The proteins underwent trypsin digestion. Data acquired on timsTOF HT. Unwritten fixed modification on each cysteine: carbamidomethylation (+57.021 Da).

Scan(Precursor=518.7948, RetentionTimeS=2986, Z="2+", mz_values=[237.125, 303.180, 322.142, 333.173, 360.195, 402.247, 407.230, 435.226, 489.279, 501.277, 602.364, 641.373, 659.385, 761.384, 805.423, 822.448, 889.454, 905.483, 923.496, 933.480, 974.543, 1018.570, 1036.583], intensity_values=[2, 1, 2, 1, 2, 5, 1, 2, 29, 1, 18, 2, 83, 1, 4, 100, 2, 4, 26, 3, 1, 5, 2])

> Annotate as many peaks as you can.
303.180 y2; 402.247 y3; 489.279 y4; 602.364 y5; 659.385 y6; 822.448 y7; 923.496 y8; 435.226 b4; 641.373 y6-H2O; 805.423 y7-NH3; 905.483 y8-H2O; 360.195 b3-H2O; 407.230 a4; 1036.583 prec; 322.142 TYG internal

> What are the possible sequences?
* LTYGLSVQR (0.99)

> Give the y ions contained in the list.
y2, y3, y4, y5, y6, y7 and y8.

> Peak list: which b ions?
b4.

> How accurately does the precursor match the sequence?
From the calculated m/z, 518.7929, an error of +3.6 ppm follows.

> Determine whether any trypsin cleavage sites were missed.
Count: 0.